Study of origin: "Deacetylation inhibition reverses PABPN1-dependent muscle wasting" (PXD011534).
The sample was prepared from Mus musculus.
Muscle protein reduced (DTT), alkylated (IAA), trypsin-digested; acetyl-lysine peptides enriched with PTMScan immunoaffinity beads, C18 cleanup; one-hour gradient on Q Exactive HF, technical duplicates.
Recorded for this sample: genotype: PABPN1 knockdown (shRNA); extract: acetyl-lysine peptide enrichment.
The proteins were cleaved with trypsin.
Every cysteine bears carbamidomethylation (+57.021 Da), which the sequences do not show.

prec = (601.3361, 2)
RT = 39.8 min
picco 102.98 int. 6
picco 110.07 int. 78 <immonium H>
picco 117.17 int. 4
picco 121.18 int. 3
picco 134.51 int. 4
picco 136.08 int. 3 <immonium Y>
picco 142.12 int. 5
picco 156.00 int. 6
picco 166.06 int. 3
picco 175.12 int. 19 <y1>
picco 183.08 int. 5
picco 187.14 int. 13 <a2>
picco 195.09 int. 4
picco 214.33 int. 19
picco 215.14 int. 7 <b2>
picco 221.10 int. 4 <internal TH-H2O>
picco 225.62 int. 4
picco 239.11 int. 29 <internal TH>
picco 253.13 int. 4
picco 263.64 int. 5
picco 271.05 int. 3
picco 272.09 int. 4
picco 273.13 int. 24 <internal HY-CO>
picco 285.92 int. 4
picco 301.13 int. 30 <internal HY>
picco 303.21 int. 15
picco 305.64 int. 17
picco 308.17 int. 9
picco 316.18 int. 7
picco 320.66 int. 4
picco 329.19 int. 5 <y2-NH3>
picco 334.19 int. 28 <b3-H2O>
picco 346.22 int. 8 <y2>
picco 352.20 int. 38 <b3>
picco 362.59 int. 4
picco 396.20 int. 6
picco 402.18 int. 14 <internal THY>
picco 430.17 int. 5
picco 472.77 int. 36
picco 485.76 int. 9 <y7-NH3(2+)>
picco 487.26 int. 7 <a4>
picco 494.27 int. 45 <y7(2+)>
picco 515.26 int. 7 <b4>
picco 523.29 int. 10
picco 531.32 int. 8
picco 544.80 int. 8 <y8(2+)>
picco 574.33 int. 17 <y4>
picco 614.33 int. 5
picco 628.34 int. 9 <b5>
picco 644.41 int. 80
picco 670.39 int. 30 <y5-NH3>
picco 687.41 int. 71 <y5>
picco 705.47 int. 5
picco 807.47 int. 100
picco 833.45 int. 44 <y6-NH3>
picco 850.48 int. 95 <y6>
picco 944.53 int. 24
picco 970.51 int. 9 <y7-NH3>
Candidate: ITHYIVEK[Carbamyl]R
Posterior probability: 90%
Modifications: carbamylation on K8
Monoisotopic mass: 1200.6615 Da
Precursor mass error: -3.2 ppm
Explained intensity: 61%
Cleavages seen: 7 of 8
From protein: Titin (Ttn, A2ASS6)
Precursor neutral mass: 1200.658 Da
Order not shown by the fragments: V6-E7